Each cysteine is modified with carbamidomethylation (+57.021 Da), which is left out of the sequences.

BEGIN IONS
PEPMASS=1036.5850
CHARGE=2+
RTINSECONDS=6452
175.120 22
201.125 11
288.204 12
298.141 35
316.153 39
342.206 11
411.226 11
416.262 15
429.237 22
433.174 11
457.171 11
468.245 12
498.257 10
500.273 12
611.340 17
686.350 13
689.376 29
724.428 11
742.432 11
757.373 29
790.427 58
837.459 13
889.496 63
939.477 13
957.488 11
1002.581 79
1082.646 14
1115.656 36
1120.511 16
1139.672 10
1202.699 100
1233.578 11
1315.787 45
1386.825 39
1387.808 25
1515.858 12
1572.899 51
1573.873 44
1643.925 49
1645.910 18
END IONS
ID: DSLIAGEALSLLVTCLQLR (99%)
Modifications: only the fixed ones | Formula: C90H158N24O29S | Precursor error: +10.0 ppm | Order not fixed by the main ion series: D1-L3, C15-L16
Peak assignments:
| m/z | ion |
|---|---|
| 175.120 | y1 |
| 201.125 | internal SL |
| 288.204 | y2 |
| 298.141 | b3-H2O |
| 316.153 | b3 |
| 411.226 | b4-H2O |
| 416.262 | y3 |
| 429.237 | b4 |
| 500.273 | b5 |
| 689.376 | y5 |
| 757.373 | b8 |
| 790.427 | y6 |
| 889.496 | y7 |
| 939.477 | b10-H2O |
| 957.488 | b10 |
| 1002.581 | y8 |
| 1115.656 | y9 |
| 1202.699 | y10 |
| 1315.787 | y11 |
| 1386.825 | y12 |
| 1515.858 | y13 |
| 1572.899 | y14 |
| 1643.925 | y15 |

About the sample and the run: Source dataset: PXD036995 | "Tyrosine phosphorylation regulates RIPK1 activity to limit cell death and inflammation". The sample under study is from Homo sapiens. Experimental condition: strain: HEK293T; material: cells; genotype: overexpression of Flag-tagged human RIPK1; treatment: anti-Flag pull-down of Flag-RIPK1; extract: anti-Flag immunoprecipitate, in-gel tryptic digest. Peptides were generated by digestion with trypsin. Fragmentation by HCD; spectra measured on Orbitrap Fusion.